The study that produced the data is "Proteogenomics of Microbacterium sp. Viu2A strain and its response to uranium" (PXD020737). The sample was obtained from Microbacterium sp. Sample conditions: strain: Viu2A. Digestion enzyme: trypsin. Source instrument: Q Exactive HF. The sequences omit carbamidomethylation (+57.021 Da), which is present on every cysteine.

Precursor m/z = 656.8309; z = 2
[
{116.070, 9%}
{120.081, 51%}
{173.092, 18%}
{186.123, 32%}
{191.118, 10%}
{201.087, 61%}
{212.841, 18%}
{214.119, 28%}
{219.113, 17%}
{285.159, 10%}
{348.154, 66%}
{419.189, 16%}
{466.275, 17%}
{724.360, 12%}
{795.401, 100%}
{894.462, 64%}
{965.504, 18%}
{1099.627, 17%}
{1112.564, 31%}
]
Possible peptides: {"AEFAVAEEYRK": "secure"}
Precursor mass error: +1.0 ppm
Explained intensity: 81%
Bond coverage: 6 of 10
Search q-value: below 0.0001
Measured neutral mass: 1311.647 Da
Order not shown by the fragments: A1-E2, Y9-K11
What each peak is: 120.081 -> imm(F) | 173.092 -> a_2+ | 191.118 -> internal-FA-CO | 201.087 -> b_2+ | 219.113 -> internal-FA | 348.154 -> b_3+ | 419.189 -> b_4+ | 466.275 -> y_3+ | 724.360 -> y_5+ | 795.401 -> y_6+ | 894.462 -> y_7+ | 965.504 -> y_8+ | 1112.564 -> y_9+